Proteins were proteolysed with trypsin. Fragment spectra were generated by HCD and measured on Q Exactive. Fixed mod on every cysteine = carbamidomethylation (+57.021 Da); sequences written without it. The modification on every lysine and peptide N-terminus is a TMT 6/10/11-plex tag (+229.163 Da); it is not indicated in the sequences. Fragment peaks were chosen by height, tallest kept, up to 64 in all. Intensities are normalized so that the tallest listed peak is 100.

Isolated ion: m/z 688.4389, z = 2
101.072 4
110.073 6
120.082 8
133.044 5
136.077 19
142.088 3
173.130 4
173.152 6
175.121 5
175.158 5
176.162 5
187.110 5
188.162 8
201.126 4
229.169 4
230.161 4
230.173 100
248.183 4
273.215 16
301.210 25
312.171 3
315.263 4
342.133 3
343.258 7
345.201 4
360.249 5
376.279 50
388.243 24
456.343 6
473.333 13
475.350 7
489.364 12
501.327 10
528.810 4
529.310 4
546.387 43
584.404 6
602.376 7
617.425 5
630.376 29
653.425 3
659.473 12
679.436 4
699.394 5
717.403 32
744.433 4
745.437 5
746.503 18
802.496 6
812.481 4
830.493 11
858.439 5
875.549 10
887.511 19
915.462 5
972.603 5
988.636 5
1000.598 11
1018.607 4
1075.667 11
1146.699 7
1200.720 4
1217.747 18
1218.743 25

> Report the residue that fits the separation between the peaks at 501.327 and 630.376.
The distance between the peaks is 129.049, which fits the residue mass of glutamate (E), 129.043.

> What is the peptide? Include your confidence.
ASLESLGLK (prob. 0.99)

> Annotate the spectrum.
173.13 = internal SL-CO, 201.13 = internal SL, 230.17 = cleaved tag, 273.22 = a1, 301.21 = b1, 360.25 = a2, 376.28 = y1, 388.24 = b2, 473.33 = a3, 489.36 = y2, 501.33 = b3, 546.39 = y3, 602.38 = a4, 630.38 = b4, 659.47 = y4, 679.44 = prec-H2O²⁺, 699.39 = b5-H2O, 717.40 = b5, 746.50 = y5, 802.50 = a6, 812.48 = b6-H2O, 830.49 = b6, 875.55 = y6, 887.51 = b7, 972.60 = a8, 988.64 = y7, 1000.60 = b8, 1075.67 = y8

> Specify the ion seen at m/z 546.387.
The identity of the m/z 546.387 peak is y3: the last 3 residues (GLK), charge 1+.